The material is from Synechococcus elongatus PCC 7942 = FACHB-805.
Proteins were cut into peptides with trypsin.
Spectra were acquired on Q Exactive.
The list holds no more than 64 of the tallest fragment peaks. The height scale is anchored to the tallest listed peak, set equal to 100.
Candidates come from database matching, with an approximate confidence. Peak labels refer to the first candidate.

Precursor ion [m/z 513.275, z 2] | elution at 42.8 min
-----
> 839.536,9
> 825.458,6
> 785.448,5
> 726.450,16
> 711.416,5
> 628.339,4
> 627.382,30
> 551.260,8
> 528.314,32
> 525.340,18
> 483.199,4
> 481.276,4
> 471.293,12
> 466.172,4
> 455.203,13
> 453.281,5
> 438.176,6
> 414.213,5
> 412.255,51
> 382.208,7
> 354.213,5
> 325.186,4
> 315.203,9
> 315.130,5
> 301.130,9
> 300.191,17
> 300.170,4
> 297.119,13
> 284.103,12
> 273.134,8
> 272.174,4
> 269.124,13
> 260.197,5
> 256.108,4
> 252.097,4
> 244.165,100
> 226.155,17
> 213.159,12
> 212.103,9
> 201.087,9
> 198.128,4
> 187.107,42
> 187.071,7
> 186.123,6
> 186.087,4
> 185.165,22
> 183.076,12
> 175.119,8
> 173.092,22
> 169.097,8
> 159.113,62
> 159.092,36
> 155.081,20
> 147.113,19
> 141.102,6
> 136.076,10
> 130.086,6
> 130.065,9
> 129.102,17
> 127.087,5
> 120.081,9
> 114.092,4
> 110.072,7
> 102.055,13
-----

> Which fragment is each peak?
ion	m/z
y2	244.165
y4	412.255
W immonium	159.092
a2	173.092
y1	147.113
y5	525.340
y2-H2O	226.155
y1-H2O	129.102
b3-H2O	297.119
a1	102.055
b2-H2O	183.076
y3	315.203
b2	201.087
y1-NH3	130.086
y7	825.458
y6	711.416
int(NWL)	414.213
b3	315.130
b4-H2O	483.199

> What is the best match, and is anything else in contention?
- EANWLPAPK [very high, 99%]

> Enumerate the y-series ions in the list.
y1, y2, y3, y4, y5, y6 and y7.